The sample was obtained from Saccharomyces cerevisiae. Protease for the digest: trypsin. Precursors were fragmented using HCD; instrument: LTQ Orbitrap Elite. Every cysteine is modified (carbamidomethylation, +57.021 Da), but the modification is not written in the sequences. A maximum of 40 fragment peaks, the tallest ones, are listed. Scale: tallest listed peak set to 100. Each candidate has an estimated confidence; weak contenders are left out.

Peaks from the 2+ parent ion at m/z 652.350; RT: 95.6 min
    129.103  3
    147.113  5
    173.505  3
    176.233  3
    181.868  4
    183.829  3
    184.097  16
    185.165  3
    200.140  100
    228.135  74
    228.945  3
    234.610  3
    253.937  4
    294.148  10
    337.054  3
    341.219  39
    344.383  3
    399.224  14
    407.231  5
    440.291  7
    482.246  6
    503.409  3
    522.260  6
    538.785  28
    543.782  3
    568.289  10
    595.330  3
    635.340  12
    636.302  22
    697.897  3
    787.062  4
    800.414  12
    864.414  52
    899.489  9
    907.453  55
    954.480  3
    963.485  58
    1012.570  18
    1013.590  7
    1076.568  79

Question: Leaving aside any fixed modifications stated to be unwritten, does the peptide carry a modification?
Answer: Yes. Present: succinylation on K5 and oxidation on M9.

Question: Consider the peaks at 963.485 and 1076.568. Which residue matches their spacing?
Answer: The spacing comes out at 113.083. That corresponds to leucine or isoleucine (L/I), residue mass 113.084.

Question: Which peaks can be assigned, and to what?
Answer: 200.140: a2, 1076.568: y8, 228.135: b2, 963.485: y7, 864.414: y6, 341.219: b3, 538.785: y8^2, 636.302: y5, 1012.570: y8-CH4SO, 800.414: y6-CH4SO, 294.148: y2, 899.489: y7-CH4SO, 440.291: b4, 522.260: y4, 482.246: y7^2, 407.231: y3, 147.113: y1, 129.103: y1-H2O, 595.330: y9^2

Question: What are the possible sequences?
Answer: NILVK(succ)NDLM(ox)K, near certain, 99%

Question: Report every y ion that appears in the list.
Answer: y1, y2, y3, y4, y5, y6, y7, y8 and y9.

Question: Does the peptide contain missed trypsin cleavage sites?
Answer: The peptide contains none.

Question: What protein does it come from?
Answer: Mitochondrial oxaloacetate transport protein (OAC1, P32332), residues 217 to 226.